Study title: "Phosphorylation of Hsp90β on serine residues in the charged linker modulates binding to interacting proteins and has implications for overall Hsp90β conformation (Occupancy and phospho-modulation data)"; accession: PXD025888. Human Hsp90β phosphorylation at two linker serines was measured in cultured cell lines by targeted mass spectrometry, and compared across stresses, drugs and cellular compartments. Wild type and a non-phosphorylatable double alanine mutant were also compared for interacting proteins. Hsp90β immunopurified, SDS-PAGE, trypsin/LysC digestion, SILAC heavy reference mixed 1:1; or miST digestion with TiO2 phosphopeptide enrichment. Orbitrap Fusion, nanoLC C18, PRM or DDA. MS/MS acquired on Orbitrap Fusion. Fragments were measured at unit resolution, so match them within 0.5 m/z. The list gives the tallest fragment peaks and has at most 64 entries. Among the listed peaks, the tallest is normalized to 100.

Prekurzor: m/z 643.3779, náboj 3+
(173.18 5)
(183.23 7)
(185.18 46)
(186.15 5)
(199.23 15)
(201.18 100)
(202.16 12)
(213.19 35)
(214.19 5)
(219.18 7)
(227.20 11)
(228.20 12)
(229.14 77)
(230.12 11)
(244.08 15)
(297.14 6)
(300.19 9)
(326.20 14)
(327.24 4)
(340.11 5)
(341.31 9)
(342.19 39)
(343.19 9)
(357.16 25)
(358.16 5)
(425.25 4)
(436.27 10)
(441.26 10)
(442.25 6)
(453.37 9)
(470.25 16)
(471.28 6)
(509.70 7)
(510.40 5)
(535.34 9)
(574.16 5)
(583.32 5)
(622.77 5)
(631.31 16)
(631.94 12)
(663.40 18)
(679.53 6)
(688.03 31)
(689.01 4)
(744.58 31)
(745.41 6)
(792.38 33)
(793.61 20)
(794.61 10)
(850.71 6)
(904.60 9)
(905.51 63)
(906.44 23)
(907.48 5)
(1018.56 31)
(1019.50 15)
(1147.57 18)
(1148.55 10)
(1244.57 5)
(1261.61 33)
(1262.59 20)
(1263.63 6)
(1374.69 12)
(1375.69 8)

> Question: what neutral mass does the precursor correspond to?
Result 1927.112 Da; calc: (m/z − 1.00728) × 3.

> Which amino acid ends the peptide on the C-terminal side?
Arginine (R)

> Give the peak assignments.
185.18	y1 +R[Label:13C(6)15N(4)]
300.19	y2 +D
436.27	y3 +K[Label:13C(6)15N(2)]
535.34	y4 +V
663.40	y5 +Q
792.38	y6 +E
905.51	y7 +L
453.37	y7++
1018.56	y8 +I
509.70	y8++
1147.57	y9 +E
1261.61	y10 +N
631.31	y10++
1374.69	y11 +L
688.03	y11++
744.58	y12++ +L
850.71	y14++ +LV
229.14	b2 +DL
342.19	b3 +L
441.26	b4 +V
1244.57	y10-NH3
201.18	a2
906.44	y7 isotope
1019.50	y8 isotope
1148.55	y9 isotope
1262.59	y10 isotope
1375.69	y11 isotope

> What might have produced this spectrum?
DLLVLLNEILEQVK[Label:13C(6)15N(2)]DR[Label:13C(6)15N(4)]
Probability: 0.99
Alternative assignments: nothing close

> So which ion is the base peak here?
The peak at m/z 201.18 belongs to a2, i.e. the first 2 residues (DL), charge 1+, minus CO.